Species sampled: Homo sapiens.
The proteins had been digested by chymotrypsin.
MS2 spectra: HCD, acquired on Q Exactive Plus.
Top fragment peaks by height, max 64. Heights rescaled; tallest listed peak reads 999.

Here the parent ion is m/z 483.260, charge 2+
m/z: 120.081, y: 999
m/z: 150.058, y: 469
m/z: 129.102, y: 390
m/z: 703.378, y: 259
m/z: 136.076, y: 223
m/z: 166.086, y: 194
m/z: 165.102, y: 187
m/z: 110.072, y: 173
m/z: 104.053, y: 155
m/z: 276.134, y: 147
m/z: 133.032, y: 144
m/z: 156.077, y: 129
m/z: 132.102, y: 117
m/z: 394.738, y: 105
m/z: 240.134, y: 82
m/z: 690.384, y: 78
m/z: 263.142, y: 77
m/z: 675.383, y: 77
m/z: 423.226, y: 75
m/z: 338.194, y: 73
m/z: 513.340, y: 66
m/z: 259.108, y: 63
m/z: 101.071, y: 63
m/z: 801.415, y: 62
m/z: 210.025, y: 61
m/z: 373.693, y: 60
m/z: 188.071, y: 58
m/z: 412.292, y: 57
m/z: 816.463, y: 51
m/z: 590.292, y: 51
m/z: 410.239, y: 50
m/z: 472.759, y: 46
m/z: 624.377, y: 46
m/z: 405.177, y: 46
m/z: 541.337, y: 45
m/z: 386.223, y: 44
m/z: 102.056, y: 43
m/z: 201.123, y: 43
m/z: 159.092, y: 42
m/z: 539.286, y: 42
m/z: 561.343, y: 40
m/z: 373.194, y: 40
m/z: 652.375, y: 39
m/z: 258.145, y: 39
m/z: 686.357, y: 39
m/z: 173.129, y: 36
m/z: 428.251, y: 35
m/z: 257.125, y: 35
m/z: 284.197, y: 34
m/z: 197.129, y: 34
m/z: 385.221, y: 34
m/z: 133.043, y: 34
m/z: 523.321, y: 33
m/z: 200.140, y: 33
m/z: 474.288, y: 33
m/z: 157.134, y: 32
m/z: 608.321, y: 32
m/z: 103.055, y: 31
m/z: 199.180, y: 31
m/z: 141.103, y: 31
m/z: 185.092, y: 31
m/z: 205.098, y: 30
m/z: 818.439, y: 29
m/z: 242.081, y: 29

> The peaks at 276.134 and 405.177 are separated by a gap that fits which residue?
It works out to 129.043, which fits glutamate (E) (residue mass 129.043).

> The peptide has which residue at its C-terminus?
M, that is, methionine.

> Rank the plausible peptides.
FQEKGLIM 95%

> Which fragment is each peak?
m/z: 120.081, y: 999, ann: imm F
m/z: 150.058, y: 469, ann: y1
m/z: 129.102, y: 390, ann: ?
m/z: 703.378, y: 259, ann: b6
m/z: 136.076, y: 223, ann: ?
m/z: 166.086, y: 194, ann: ?
m/z: 165.102, y: 187, ann: ?
m/z: 110.072, y: 173, ann: ?
m/z: 104.053, y: 155, ann: imm M
m/z: 276.134, y: 147, ann: b2
m/z: 133.032, y: 144, ann: ?
m/z: 156.077, y: 129, ann: ?
m/z: 132.102, y: 117, ann: ?
m/z: 394.738, y: 105, ann: ?
m/z: 240.134, y: 82, ann: internal EK-18
m/z: 690.384, y: 78, ann: y6
m/z: 263.142, y: 77, ann: y2
m/z: 675.383, y: 77, ann: a6
m/z: 423.226, y: 75, ann: ?
m/z: 338.194, y: 73, ann: ?
m/z: 513.340, y: 66, ann: ?
m/z: 259.108, y: 63, ann: b2-17
m/z: 101.071, y: 63, ann: imm Q
m/z: 801.415, y: 62, ann: y7-17
m/z: 210.025, y: 61, ann: ?
m/z: 373.693, y: 60, ann: ?
m/z: 188.071, y: 58, ann: ?
m/z: 412.292, y: 57, ann: internal KGLI
m/z: 816.463, y: 51, ann: b7
m/z: 590.292, y: 51, ann: b5
m/z: 410.239, y: 50, ann: ?
m/z: 472.759, y: 46, ann: ?
m/z: 624.377, y: 46, ann: ?
m/z: 405.177, y: 46, ann: b3
m/z: 541.337, y: 45, ann: ?
m/z: 386.223, y: 44, ann: ?
m/z: 102.056, y: 43, ann: imm E
m/z: 201.123, y: 43, ann: ?
m/z: 159.092, y: 42, ann: ?
m/z: 539.286, y: 42, ann: ?
m/z: 561.343, y: 40, ann: y5
m/z: 373.194, y: 40, ann: ?
m/z: 652.375, y: 39, ann: ?
m/z: 258.145, y: 39, ann: internal EK
m/z: 686.357, y: 39, ann: b6-17
m/z: 173.129, y: 36, ann: ?
m/z: 428.251, y: 35, ann: internal EKGL
m/z: 257.125, y: 35, ann: ?
m/z: 284.197, y: 34, ann: internal GLI
m/z: 197.129, y: 34, ann: ?
m/z: 385.221, y: 34, ann: ?
m/z: 133.043, y: 34, ann: ?
m/z: 523.321, y: 33, ann: ?
m/z: 200.140, y: 33, ann: ?
m/z: 474.288, y: 33, ann: ?
m/z: 157.134, y: 32, ann: ?
m/z: 608.321, y: 32, ann: ?
m/z: 103.055, y: 31, ann: ?
m/z: 199.180, y: 31, ann: ?
m/z: 141.103, y: 31, ann: ?
m/z: 185.092, y: 31, ann: ?
m/z: 205.098, y: 30, ann: ?
m/z: 818.439, y: 29, ann: y7
m/z: 242.081, y: 29, ann: ?

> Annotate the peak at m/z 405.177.
At m/z 405.177 the ion is b3, which denotes the first 3 residues (FQE), charge 1+.

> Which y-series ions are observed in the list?
y1, y2, y5, y6 and y7.

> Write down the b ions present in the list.
b2, b3, b5, b6 and b7.

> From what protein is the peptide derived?
Adenylate kinase isoenzyme 5 (AK5, Q9Y6K8), residues 289 to 296.